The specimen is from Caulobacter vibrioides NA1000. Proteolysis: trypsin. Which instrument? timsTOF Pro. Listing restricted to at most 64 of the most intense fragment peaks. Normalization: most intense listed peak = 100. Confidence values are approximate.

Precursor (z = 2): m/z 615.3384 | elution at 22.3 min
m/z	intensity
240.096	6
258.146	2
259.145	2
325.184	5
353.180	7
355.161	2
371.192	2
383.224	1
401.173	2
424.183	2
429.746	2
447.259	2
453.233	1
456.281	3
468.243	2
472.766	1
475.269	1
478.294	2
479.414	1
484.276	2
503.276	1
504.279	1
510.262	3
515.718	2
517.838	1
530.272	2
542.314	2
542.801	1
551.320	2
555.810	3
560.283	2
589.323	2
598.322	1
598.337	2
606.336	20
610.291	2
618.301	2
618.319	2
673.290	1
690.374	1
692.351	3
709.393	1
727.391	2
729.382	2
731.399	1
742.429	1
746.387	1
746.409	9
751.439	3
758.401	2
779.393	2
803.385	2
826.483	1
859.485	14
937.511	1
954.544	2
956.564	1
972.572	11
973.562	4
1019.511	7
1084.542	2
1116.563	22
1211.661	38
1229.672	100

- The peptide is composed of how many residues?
  Its length is 10 residues.

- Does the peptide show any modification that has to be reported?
  No, none to report.

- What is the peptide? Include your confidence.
  EQLIKDLNEK
Estimated probability: 0.99

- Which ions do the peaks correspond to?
  240.096,b2-H2O+
258.146,y2-H2O+
353.180,b3-H2O+
371.192,b3+
456.281,a4+
484.276,b4+
503.276,y4+
542.314,y9-NH3++
606.336,precursor-H2O++
618.301,y5+
709.393,b6-H2O+
727.391,b6+
729.382,y6-NH3+
746.409,y6+
859.485,y7+
937.511,b8-NH3+
954.544,b8+
972.572,y8+
1229.672,precursor+

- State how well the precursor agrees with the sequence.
  The deviation from the calculated m/z of 615.3404 is -3.3 ppm.

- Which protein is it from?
  Conserved hypothetical cytosolic protein (CCNA_01139, A0A0H3C6K4), residues 351 to 360.

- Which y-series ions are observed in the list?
  y4, y5, y6, y7 and y8.